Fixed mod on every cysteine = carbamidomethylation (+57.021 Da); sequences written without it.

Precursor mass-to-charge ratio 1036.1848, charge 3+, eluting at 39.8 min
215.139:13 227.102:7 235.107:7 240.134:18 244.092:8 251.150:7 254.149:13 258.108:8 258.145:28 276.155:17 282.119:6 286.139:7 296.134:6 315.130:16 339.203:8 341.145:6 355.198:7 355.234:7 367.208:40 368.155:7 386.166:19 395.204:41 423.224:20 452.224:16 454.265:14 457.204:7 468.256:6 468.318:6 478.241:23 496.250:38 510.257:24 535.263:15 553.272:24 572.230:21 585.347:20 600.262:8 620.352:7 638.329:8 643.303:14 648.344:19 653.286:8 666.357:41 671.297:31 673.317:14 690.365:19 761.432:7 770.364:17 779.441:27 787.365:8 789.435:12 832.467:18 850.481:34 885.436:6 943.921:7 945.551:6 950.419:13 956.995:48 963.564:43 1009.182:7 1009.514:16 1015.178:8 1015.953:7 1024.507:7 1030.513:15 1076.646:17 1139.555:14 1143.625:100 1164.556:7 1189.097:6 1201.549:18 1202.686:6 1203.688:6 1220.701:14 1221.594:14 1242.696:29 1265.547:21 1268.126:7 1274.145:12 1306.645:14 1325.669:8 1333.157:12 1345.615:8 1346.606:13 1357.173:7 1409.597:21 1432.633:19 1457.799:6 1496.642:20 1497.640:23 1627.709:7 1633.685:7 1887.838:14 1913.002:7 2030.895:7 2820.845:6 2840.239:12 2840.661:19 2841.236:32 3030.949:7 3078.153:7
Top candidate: ISGHTGLLALIGSPVGHSGSPSMYNYSFEK
Assignment confidence: fairly high, 85%
Competing matches: none in contention
Modifications: none
Elemental formula: C139H212N36O43S
Calculated monoisotopic mass: 3105.5230 Da
Precursor error: +3.1 ppm
Share of listed intensity explained: 48%
Bond coverage: 20 of 29
Measured neutral mass: 3105.533 Da
Peak assignments: {"y2+ +EK": 276.155, "y3+ +F": 423.224, "y4+ +S": 510.257, "y5+ +Y": 673.317, "y6+ +N": 787.365, "y7+ +Y": 950.419, "y10+ +PSM": 1265.547, "y12+ +GS": 1409.597, "y13+ +S": 1496.642, "y14+ +H": 1633.685, "y17++ +PVG": 943.921, "y19+ +GS": 2030.895, "y19++": 1015.953, "y22++ +ALI": 1164.556, "b3+ +ISG": 258.145, "b4+ +H": 395.204, "b5+ +T": 496.250, "b6+ +G": 553.272, "b7+ +L": 666.357, "b8+ +L": 779.441, "b9+ +A": 850.481, "b10+ +L": 963.564, "b11+ +I": 1076.646, "b13+ +GS": 1220.701, "b3-H2O+": 240.134, "b5-H2O+": 478.241, "b6-H2O+": 535.263, "b7-H2O+": 648.344, "b8-H2O+": 761.432, "b9-H2O+": 832.467, "b10-H2O+": 945.551, "b13-H2O+": 1202.686, "a4+": 367.208, "a5+": 468.256, "precursor-NH3+++": 1030.513, "SF internal": 235.107, "PVG internal": 254.149, "SGH internal": 282.119, "GHT internal": 296.134, "IGSP internal": 355.198, "GLLA internal": 355.234, "b13-H2O+ isotope": 1203.688, "y13+ isotope": 1497.640}

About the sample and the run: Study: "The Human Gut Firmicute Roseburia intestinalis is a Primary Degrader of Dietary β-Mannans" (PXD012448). The origin of the sample is Roseburia intestinalis L1-82. Recorded for this sample: strain: L1-82; genome: PRJNA30005; medium: YCFA with 0.5% glucose; time: mid-exponential phase. Cleaved with trypsin. Acquisition details: instrument Q Exactive, fragmentation HCD.